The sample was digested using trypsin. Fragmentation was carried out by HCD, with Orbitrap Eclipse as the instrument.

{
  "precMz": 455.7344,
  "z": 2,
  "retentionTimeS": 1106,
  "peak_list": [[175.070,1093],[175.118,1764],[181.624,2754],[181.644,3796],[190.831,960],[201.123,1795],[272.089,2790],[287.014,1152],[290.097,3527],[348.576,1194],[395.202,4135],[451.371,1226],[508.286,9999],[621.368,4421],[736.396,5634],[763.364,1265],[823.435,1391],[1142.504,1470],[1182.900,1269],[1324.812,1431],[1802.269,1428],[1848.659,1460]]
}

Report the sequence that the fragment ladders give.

For the precursor at m/z 455.7344 in charge state 2+, the neutral mass is 909.454 Da.

Take water plus a proton (19.018) as the start and read the y series from the C-terminus:
y1 175.118: +156.100 = R
y3 395.202: +220.084 = possibly G + Y (order not shown)
y4 508.286: +113.084 = L/I
y5 621.368: +113.082 = L/I
y6 736.396: +115.028 = D
y7 823.435: +87.039 = S
Mass difference, last y ion to MH+: 87.03 = S

The b-ion series, read from the N-terminus, with a start of 1.007 (one proton):
b2 175.070: +174.063 = possibly S + S
b3 290.097: +115.027 = D

Result: SSDLL{220.084}R, incomplete where a mass is shown. Each L may be isoleucine.

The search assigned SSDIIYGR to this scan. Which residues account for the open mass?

220.084 = YG (calculated 220.085)
Its calculated mass is 909.456 Da, and the precursor gives 909.454.

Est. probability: 99%
Matched peaks:
508.286 y4
736.396 y6
621.368 y5
395.202 y3
290.097 b3
272.089 b3-H2O
175.118 y1
823.435 y7
175.070 b2